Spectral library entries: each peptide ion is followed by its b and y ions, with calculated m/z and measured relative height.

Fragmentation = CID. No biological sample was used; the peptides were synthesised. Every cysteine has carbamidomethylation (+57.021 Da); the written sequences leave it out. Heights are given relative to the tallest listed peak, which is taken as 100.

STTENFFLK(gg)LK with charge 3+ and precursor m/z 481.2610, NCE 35
147.113=3 y(1)
189.087=12 b(2)
251.671=3 y(3)^2
260.197=20 y(2)
290.135=1 b(3)
308.213=16 y(4)^2
381.747=17 y(5)^2
419.177=4 b(4)
455.281=9 y(6)^2
502.335=56 y(3)
512.303=5 y(7)^2
533.220=7 b(5)
576.824=14 y(8)^2
591.793=5 b(9)^2
615.419=83 y(4)
627.348=100 y(9)^2
648.335=4 b(10)^2
677.872=9 y(10)^2
680.289=21 b(6)
762.487=15 y(5)
827.357=8 b(7)

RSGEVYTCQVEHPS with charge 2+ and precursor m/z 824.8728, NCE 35
340.162=5 y(3)
430.204=5 b(4)
469.204=3 y(4)
477.211=2 b(8)^2
529.273=6 b(5)
568.273=3 y(5)
590.774=7 b(10)^2
655.296=5 b(11)^2
674.796=3 y(11)^2
692.336=11 b(6)
696.331=1 y(6)
723.825=100 b(12)^2
772.352=10 b(13)^2
793.384=22 b(7)
856.362=2 y(7)
953.415=4 b(8)
957.409=3 y(8)
1081.473=9 b(9)
1120.473=3 y(9)
1180.542=23 b(10)
1219.541=4 y(10)
1309.584=70 b(11)
1446.643=23 b(12)

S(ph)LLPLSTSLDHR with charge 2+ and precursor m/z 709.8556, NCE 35
281.090=3 b(2)
312.178=15 y(2)
394.174=28 b(3)
427.205=3 y(3)
513.272=100 y(9)^2
540.289=2 y(4)
569.814=28 y(10)^2
604.311=2 b(5)
626.356=12 y(11)^2
627.321=6 y(5)
691.343=6 b(6)
728.369=8 y(6)
815.401=15 y(7)
928.485=2 y(8)
1025.537=74 y(9)
1107.533=2 b(10)
1244.592=1 b(11)

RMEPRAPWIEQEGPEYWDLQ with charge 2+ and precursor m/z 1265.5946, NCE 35
417.191=5 b(3)
724.330=1 y(5)
762.375=5 b(12)^2
903.933=12 b(15)^2
985.465=2 b(16)^2
1007.447=3 y(8)
1008.976=2 y(16)^2
1078.505=4 b(17)^2
1122.024=1 y(18)^2
1136.490=100 y(9)
1137.599=5 b(9)
1192.560=7 b(19)^2
1394.700=2 b(11)
1506.675=4 y(12)
1523.742=5 b(12)
1789.807=2 y(14)

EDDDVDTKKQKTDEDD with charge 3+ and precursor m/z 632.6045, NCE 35
245.077=8 b(2)
249.072=1 y(2)
360.104=3 b(3)
475.131=3 b(4)
489.722=1 y(8)^2
574.199=1 b(5)
594.189=9 y(5)
604.294=13 y(10)^2
661.807=11 y(11)^2
702.336=7 b(12)^2
711.341=11 y(12)^2
759.850=12 b(13)^2
768.855=17 y(13)^2
824.371=7 b(14)^2
826.368=100 y(14)^2
850.342=1 y(7)
881.884=13 b(15)^2
978.437=1 y(8)

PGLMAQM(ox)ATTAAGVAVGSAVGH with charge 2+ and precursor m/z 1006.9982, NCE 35
312.167=8 y(3)
383.204=8 y(4)
399.206=7 b(4)
462.749=3 y(11)^2
470.243=22 b(5)
498.267=4 y(12)^2
527.257=61 y(6)
598.302=26 b(6)
599.315=10 y(14)^2
626.326=38 y(7)
634.833=3 y(15)^2
697.363=97 y(8)
708.351=3 y(16)^2
745.337=18 b(7)
796.431=13 y(9)
807.899=5 y(18)^2
816.374=30 b(8)
853.453=100 y(10)
873.419=7 y(19)^2
917.422=25 b(9)
924.490=86 y(11)
929.961=4 y(20)^2
958.472=4 y(21)^2
995.527=36 y(12)
1018.470=5 b(10)
1089.507=25 b(11)
1096.575=57 y(13)
1160.544=39 b(12)
1197.622=43 y(14)
1217.565=12 b(13)
1268.659=40 y(15)
1316.634=46 b(14)
1387.671=23 b(15)
1415.695=27 y(16)
1486.739=28 b(16)
1543.761=12 b(17)
1614.790=13 y(18)
1630.793=4 b(18)
1701.830=4 b(19)
1800.898=17 b(20)
1857.920=8 b(21)
1858.915=10 y(20)

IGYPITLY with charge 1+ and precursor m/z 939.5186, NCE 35
334.176=1 b(3)
396.213=3 y(3)
431.229=8 b(4)
544.313=17 b(5)
606.350=70 y(5)
645.361=41 b(6)
758.445=100 b(7)
769.413=15 y(6)
826.435=1 y(7)

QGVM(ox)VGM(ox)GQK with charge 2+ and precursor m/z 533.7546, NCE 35
186.087=3 b(2)
275.171=3 y(2)
285.156=11 b(3)
332.193=22 y(3)
391.680=42 y(7)^2
432.191=11 b(4)
441.215=31 y(8)^2
469.725=36 y(9)^2
479.228=14 y(4)
635.318=100 y(6)
735.316=8 b(7)
782.354=33 y(7)
792.338=3 b(8)
881.422=8 y(8)
920.396=8 b(9)
938.443=6 y(9)

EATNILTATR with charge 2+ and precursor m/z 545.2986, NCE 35
175.119=4 y(1)
201.087=1 b(2)
276.167=13 y(2)
347.204=28 y(3)
416.178=2 b(4)
445.259=7 y(8)^2
448.251=60 y(4)
480.777=1 y(9)^2
529.262=16 b(5)
561.336=100 y(5)
642.346=8 b(6)
674.420=10 y(6)
743.393=3 b(7)
788.462=6 y(7)
814.430=2 b(8)
889.510=6 y(8)

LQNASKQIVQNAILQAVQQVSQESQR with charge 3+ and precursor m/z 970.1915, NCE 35
303.178=3 y(2)
356.193=2 b(3)
390.210=26 y(3)
427.230=3 b(4)
442.253=2 b(8)^2
514.262=2 b(5)
519.252=49 y(4)
545.268=1 y(9)^2
555.817=2 b(10)^2
594.802=1 y(10)^2
612.838=1 b(11)^2
630.321=8 y(11)^2
642.357=4 b(6)
647.311=32 y(5)
648.357=22 b(12)^2
694.350=3 y(12)^2
704.899=10 b(13)^2
734.343=100 y(6)
750.892=6 y(13)^2
761.441=8 b(14)^2
770.416=5 b(7)
807.434=3 y(14)^2
825.470=8 b(15)^2
833.411=33 y(7)
842.952=2 y(15)^2
860.989=35 b(16)^2
883.500=9 b(8)
899.974=3 y(16)^2
910.523=26 b(17)^2
961.470=22 y(8)
974.552=1 b(18)^2
982.568=11 b(9)
1013.537=3 y(18)^2
1038.582=35 b(19)^2
1088.116=88 b(20)^2
1089.528=73 y(9)
1110.627=6 b(10)
1131.632=38 b(21)^2
1134.109=3 y(20)^2
1188.597=24 y(10)
1195.661=69 b(22)^2
1224.670=4 b(11)
1241.672=3 y(22)^2
1259.634=37 y(11)
1277.191=2 y(23)^2
1295.707=10 b(12)
1303.698=22 b(24)^2
1367.728=23 b(25)^2
1387.692=6 y(12)
1408.791=10 b(13)
1500.776=4 y(13)
1521.875=6 b(14)
1649.933=3 b(15)
1720.970=2 b(16)
1820.039=2 b(17)